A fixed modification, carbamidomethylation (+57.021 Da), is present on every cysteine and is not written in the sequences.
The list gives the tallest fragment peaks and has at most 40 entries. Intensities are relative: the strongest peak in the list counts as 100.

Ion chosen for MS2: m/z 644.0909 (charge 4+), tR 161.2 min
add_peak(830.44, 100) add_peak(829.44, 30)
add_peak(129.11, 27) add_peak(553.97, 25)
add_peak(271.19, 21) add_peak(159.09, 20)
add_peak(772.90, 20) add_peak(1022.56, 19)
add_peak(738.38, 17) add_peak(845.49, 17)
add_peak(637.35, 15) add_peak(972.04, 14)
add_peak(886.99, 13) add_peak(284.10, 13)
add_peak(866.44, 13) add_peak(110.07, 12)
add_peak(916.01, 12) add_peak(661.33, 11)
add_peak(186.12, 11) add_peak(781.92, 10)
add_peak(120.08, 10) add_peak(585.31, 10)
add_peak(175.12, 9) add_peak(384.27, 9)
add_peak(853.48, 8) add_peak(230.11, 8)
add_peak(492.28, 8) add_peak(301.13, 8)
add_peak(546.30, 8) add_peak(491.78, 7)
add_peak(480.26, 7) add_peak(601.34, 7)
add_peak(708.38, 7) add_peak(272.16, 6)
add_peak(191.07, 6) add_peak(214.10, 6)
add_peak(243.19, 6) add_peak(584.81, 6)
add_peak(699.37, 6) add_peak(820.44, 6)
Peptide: WNTQTGLLPFVDRPAIFHFTGR - 90%
Mods: none | Molecular formula: C121H177N33O30 | Monoisotopic mass: 2572.3339 Da | Organism: Rhizobium etli | Precursor neutral mass: 2572.334 Da
Fragment ions:
mz,ion
110.07,imm. H
120.08,imm. F
159.09,imm. W
175.12,y1
230.11,int. TQ
272.16,int. TGL
284.10,b2-NH3
301.13,b2
480.26,y4
553.97,y14^3
601.34,y10^2
708.38,y12^2
781.92,y13^2
830.44,y14^2
886.99,y15^2
972.04,y17^2
1022.56,y18^2

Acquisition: organism=Rhizobium etli CFN 42. Experimental condition: strain: CFN42; material: free-living cells; setting: free-living culture; time: 6 h growth; medium: minimal medium with ammonium chloride and succinate. Enzyme used for proteolysis: trypsin. Fragment spectra were generated by HCD and measured on LTQ.